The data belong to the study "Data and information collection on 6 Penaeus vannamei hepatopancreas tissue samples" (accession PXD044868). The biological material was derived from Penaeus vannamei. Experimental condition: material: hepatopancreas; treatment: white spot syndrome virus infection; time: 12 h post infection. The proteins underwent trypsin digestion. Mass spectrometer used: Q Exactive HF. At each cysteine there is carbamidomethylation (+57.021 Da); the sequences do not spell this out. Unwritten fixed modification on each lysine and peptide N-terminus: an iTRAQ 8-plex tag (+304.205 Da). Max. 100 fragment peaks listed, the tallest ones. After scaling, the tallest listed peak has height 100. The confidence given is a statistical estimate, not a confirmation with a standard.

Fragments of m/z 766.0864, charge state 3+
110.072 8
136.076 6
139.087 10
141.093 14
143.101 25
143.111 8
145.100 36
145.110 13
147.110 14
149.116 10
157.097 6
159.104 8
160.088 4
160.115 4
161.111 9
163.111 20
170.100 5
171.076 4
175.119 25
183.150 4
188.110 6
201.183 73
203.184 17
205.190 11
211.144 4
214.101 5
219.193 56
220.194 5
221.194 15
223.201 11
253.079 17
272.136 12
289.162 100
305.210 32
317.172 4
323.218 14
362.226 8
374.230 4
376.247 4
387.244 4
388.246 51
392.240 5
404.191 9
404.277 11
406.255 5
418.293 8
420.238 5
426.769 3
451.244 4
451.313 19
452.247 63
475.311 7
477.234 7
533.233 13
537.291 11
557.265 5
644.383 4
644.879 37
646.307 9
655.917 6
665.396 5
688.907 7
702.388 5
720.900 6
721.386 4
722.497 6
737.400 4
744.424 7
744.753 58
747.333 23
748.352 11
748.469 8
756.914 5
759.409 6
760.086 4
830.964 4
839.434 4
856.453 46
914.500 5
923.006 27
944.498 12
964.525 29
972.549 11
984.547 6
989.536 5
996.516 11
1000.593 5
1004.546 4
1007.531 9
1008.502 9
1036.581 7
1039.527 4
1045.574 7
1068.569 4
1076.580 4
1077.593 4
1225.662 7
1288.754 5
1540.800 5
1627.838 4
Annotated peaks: y1 at 175.12, y2 at 289.16, y3 at 404.19, y4 at 533.23, y5 at 646.31, y6 at 759.41, y7 at 856.45, y8 at 1288.75, y8^2 at 644.88, y9^2 at 702.39, y12^2 at 830.96, y14^2 at 923.01, b1 at 452.25, b7 at 1008.50, b8^2 at 720.90, b13^2 at 1004.55, y2-NH3 at 272.14, y7-NH3 at 839.43, y14-NH3^2 at 914.50, b7-CH4SO at 944.50, p-CH4SO^3 at 744.75, p-H2O^3 at 760.09
Potential peptides:
* M[Oxidation]PSGSLDKPLIEDNR	99%
Mods: oxidation on M1 | Formula: C84[13C]14H166N26[15N]2O32S | Intensity explained: 35% | Cleavages seen: 11 of 14 | Protein: Putative filamin-A isoform X4 (C7M84_021889, A0A3R7Q393) | Position in protein: 80-94